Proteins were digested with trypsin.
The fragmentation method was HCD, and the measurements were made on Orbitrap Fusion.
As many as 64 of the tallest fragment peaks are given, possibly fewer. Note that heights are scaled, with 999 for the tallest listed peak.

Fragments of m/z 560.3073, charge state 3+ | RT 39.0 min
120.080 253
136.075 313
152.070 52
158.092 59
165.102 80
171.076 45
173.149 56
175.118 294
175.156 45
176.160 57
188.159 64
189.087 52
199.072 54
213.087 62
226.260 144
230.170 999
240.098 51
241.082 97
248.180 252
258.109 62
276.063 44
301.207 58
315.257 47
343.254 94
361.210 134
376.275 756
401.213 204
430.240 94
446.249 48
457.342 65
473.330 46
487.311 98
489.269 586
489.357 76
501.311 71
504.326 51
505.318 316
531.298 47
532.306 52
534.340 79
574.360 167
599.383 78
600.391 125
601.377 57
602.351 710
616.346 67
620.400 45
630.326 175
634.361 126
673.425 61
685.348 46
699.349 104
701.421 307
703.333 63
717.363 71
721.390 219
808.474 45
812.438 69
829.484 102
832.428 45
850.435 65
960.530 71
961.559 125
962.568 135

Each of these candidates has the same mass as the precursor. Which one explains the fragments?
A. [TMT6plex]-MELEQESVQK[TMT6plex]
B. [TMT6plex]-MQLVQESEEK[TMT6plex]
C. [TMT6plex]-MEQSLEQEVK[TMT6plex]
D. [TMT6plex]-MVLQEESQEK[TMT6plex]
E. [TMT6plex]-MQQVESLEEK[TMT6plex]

B, namely [TMT6plex]-MQLVQESEEK[TMT6plex]. Count the b and y ions that match: 3 for A, 10 for B, 3 for C, 4 for D and 5 for E.

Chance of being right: 99%
Ion assignments: 376.275: y_1 | 505.318: y_2 | 634.361: y_3 | 721.390: y_4 | 850.435: y_5 | 361.210: b_1 | 489.269: b_2 | 602.351: b_3 | 701.421: b_4 | 829.484: b_5 | 487.311: y_2-H2O | 616.346: y_3-H2O | 832.428: y_5-H2O | 574.360: a_3 | 673.425: a_4 | 240.098: internal QE-H2O | 258.109: internal QE | 230.170: whole tag